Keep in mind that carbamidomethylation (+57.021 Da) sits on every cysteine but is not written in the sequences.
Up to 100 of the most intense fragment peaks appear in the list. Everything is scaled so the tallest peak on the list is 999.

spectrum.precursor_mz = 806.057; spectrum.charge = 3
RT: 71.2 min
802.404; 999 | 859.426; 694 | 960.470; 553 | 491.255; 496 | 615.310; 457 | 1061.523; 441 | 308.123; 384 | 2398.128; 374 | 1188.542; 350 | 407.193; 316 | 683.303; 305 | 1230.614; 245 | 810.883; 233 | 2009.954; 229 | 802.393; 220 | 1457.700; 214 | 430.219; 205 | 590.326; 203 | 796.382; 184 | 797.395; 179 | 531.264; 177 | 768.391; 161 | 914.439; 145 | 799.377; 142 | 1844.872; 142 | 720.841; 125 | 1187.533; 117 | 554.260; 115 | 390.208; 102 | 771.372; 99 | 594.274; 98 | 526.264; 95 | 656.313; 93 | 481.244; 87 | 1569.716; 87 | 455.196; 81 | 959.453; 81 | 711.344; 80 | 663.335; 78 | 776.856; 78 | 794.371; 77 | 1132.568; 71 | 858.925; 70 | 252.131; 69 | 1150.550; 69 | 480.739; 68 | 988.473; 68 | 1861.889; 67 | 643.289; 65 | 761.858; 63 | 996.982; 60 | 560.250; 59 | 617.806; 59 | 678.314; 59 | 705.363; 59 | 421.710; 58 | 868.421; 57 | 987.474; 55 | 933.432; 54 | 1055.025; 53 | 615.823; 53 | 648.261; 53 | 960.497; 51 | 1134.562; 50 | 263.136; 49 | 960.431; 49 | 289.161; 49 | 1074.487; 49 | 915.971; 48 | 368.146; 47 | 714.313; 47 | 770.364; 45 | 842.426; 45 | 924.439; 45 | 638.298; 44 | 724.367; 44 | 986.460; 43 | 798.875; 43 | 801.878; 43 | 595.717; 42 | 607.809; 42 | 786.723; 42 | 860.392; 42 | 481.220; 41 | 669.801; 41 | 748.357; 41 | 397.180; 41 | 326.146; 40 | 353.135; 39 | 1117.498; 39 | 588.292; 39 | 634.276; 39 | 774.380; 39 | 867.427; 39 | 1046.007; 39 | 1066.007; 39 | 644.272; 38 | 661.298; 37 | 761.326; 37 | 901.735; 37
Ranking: {"SGYVFELYNNPATTGPDVTTGGR": "confident, 99%"}
Mods: none
Chemical formula: C106H158N28O37
Calculated mass: 2415.1343 Da
Share of listed intensity explained: 60%
Cleavages seen: 16 of 22
Neutral mass: 2415.149 Da
Specificity: one end was not made by the enzyme
Fragment assignments: 289.161 = y3 +GGR, 390.208 = y4 +T, 491.255 = y5 +T, 590.326 = y6 +V, 802.404 = y8 +PD, 859.426 = y9 +G, 430.219 = y9++, 960.470 = y10 +T, 480.739 = y10++, 1061.523 = y11 +T, 531.264 = y11++, 1132.568 = y12 +A, 615.310 = y13++ +P, 1457.700 = y15 +NN, 810.883 = y16++ +Y, 867.427 = y17++ +L, 2009.954 = y19 +FE, 1055.025 = y20++ +V, 308.123 = b3 +SGY, 407.193 = b4 +V, 554.260 = b5 +F, 683.303 = b6 +E, 796.382 = b7 +L, 959.453 = b8 +Y, 1187.533 = b10 +NN, 720.841 = y15-NH3++, 801.878 = y16-H2O++, 1844.872 = y18-H2O, 1046.007 = y20-H2O++, 526.264 = a5, 768.391 = a7, 326.146 = int(NNP), 397.180 = int(NNPA)

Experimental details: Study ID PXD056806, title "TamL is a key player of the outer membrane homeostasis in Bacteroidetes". The sample material stems from Flavobacterium johnsoniae. Sample details: medium: CYE medium. The peptides result from digestion with trypsin. The instrument was timsTOF Pro.